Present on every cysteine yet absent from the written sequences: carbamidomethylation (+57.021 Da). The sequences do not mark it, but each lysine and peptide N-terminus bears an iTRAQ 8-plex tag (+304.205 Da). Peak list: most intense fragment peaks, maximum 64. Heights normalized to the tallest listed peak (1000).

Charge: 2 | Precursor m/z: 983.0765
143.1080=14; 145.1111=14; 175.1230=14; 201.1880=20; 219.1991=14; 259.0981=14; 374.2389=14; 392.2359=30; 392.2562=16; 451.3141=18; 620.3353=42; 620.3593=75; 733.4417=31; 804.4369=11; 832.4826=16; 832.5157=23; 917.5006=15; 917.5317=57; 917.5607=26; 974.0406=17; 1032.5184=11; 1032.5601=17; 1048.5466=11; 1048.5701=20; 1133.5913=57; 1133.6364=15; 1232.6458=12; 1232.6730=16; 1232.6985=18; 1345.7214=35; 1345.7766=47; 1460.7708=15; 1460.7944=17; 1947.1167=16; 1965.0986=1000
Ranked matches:
  SLDLVTDLSSALLGTR (probable)
Mods: only the fixed ones
Formula: C78[13C]7H149N22[15N]O29
Theoretical neutral mass: 1964.1097 Da
Measured neutral mass: 1964.138 Da
Residues the ladder does not order: S1-L2, L8-R16
Explained peaks: b_3 at 620.3593; b_4 at 733.4417; b_5 at 832.5157; y_9 at 917.5317; prec-H2O^2 at 974.0406; y_10 at 1032.5601; b_7 at 1048.5701; y_11 at 1133.6364; y_12 at 1232.6730; y_13 at 1345.7766; y_14 at 1460.7944

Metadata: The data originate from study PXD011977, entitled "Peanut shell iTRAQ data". The biological material was derived from Arachis hypogaea. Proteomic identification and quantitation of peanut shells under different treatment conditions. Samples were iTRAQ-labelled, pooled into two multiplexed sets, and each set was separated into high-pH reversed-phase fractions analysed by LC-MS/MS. The digest was prepared with trypsin. The experiment used TripleTOF 5600 as its mass spectrometer.